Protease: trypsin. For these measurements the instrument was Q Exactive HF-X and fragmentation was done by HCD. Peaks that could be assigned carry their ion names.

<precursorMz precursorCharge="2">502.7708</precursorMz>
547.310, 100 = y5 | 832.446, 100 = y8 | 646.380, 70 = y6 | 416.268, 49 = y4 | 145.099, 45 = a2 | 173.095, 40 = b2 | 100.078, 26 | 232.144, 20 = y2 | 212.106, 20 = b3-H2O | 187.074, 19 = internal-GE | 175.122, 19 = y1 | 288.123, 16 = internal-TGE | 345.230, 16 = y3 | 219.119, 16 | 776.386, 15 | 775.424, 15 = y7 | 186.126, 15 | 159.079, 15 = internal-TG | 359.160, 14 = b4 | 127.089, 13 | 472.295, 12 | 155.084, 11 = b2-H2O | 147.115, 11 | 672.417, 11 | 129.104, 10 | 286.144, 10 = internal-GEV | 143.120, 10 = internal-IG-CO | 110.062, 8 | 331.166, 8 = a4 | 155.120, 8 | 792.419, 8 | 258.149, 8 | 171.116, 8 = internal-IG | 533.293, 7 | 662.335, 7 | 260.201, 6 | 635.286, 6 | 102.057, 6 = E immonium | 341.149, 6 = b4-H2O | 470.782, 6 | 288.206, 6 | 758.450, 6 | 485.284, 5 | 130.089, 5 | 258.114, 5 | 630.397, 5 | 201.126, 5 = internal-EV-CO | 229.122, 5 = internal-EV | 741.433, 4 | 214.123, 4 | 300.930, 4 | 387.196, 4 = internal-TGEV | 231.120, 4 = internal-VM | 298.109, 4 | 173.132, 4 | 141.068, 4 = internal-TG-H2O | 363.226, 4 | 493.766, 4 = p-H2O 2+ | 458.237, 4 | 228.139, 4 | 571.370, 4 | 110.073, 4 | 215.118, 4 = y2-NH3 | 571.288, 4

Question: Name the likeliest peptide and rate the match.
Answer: ATGEVMAIGR
Conf.: confident, 99%
Probable co-eluting peptide: GGINENMIR/2 at m/z 502.26, with b3 228.139, y2 288.206, y4 533.293, y5 662.335, y6 776.386